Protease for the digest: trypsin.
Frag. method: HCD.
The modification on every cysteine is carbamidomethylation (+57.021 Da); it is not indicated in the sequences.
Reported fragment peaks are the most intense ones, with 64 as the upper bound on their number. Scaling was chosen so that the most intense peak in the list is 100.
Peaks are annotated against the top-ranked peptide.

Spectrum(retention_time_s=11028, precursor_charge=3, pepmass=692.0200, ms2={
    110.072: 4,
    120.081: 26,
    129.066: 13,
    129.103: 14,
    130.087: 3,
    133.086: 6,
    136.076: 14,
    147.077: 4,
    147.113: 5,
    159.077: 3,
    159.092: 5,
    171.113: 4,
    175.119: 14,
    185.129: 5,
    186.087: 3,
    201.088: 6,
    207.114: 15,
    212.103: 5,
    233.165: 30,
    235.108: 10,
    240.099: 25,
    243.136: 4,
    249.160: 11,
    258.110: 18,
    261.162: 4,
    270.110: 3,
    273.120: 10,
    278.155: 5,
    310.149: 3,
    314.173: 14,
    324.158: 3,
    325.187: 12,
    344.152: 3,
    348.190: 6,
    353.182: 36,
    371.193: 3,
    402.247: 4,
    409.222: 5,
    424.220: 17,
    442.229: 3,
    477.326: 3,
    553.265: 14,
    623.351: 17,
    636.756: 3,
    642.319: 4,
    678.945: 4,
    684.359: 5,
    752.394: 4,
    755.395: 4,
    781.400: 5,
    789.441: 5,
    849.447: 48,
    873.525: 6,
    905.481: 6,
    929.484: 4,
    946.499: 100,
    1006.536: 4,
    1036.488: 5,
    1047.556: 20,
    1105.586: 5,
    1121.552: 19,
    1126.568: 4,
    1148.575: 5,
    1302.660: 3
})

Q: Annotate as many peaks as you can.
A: 175.119 is y1 +R, 623.351 is y5, 752.394 is y6 +E, 849.447 is y7 +P, 946.499 is y8 +P, 1047.556 is y9 +T, 258.110 is b2 +EQ, 371.193 is b3 +L, 442.229 is b4 +A, 684.359 is b6 +EL, 755.395 is b7 +A, 929.484 is y8-NH3, 240.099 is b2-H2O, 353.182 is b3-H2O, 424.220 is b4-H2O, 553.265 is b5-H2O, 159.077 is int(AS), 185.129 is int(LA), 186.087 is int(GQ), 201.088 is int(AE), 207.114 is int(SF-CO), 233.165 is int(FL-CO), 235.108 is int(SF), 243.136 is int(EL), 261.162 is int(FL), 273.120 is int(SGQ), 314.173 is int(LAE), 324.158 is int(PPE), 348.190 is int(SFL), 120.081 is F immonium

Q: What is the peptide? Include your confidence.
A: EQLAELASGQTPPESFLTR
Match confidence: 99%

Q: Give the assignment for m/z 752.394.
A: The peak at m/z 752.394 is the ion y6, which here means the last 6 residues (ESFLTR), charge 1+.

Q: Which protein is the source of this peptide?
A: Kinesin-like protein KIF15 (KIF15, Q9NS87), residues 389 to 407.

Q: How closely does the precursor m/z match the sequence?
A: That is an error of +0.2 ppm, since the calculated m/z is 692.0199.